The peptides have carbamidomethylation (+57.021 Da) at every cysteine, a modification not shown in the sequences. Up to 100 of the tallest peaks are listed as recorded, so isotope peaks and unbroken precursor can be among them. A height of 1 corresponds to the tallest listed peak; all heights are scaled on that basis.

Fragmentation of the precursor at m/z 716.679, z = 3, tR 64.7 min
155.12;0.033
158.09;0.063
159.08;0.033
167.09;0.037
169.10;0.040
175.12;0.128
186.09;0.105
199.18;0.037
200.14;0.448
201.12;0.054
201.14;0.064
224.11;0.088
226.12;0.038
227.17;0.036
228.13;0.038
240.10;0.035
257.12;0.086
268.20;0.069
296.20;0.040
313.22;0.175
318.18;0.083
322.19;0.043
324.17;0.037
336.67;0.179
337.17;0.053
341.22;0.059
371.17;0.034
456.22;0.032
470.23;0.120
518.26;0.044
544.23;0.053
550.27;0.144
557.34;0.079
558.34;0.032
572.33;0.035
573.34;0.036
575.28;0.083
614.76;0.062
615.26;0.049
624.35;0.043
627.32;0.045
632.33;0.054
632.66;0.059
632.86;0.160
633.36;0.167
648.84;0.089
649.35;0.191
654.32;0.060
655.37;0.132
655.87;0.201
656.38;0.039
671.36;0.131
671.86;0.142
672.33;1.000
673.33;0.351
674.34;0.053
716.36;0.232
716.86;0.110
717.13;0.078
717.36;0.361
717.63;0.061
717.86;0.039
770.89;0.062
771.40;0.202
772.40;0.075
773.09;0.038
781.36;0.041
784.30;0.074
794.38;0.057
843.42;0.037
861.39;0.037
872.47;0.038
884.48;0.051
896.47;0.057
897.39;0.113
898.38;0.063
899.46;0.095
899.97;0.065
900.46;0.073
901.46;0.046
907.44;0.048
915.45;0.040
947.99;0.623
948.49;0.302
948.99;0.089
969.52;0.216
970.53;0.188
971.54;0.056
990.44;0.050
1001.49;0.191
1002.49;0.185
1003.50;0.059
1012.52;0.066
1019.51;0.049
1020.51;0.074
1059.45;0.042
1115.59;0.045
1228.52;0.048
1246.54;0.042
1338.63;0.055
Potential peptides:
#1 NAANVENFESTSLVPGAEGGGK	very strong, 99%
PTMs: none | Share of listed intensity explained: 27%
Explained peaks:
  158.09 a2
  186.09 b2
  224.11 y5^2
  226.12 internal-PGA
  240.10 b3-17
  257.12 b3
  318.18 y4
  336.67 y8^2
  337.17 y8^2+i
  371.17 b4
  470.23 b5
  518.26 y6
  575.28 y7
  654.32 y8-18
  672.33 y8
  673.33 y8+i
  674.34 y8+2i
  771.40 y9
  884.48 y10
  1059.45 b10-17
  1246.54 b12-18

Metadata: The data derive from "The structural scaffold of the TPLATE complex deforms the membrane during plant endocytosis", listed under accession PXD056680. The sample was prepared from Arabidopsis thaliana. The peptides come from proteins digested with trypsin.